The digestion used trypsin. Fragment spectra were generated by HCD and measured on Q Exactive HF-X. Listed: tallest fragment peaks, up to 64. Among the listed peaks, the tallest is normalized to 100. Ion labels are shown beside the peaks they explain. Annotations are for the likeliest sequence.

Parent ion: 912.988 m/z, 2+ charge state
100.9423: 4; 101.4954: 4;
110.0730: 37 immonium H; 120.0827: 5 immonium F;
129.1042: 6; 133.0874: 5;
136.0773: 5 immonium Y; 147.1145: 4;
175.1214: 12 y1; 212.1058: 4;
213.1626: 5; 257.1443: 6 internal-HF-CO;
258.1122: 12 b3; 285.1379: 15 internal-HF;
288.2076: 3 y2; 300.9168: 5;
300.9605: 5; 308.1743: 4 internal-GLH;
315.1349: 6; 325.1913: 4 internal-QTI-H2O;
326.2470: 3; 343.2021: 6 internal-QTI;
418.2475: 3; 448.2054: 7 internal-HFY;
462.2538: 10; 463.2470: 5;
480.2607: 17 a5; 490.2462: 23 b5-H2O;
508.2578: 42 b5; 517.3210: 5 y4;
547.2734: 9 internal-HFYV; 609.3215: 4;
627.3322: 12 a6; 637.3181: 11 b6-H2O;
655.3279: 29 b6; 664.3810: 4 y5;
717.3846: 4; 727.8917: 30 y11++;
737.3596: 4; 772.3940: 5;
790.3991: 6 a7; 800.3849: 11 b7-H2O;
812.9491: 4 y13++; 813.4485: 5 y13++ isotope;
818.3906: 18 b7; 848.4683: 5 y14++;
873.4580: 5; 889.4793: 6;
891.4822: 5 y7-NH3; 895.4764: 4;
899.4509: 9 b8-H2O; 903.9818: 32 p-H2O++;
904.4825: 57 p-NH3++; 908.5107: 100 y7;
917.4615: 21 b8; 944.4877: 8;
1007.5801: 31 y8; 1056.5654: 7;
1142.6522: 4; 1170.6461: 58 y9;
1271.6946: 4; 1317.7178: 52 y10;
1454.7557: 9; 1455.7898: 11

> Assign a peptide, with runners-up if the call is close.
{"EAGLHFYVPFFQTIR": "firm"}

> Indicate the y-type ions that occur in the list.
y1, y2, y4, y5, y7, y8, y9, y10, y11, y13 and y14.

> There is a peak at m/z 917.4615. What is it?
Identity of m/z 917.4615: b8 - the first 8 residues (EAGLHFYV), charge 1+.

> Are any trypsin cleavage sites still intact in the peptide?
No, none.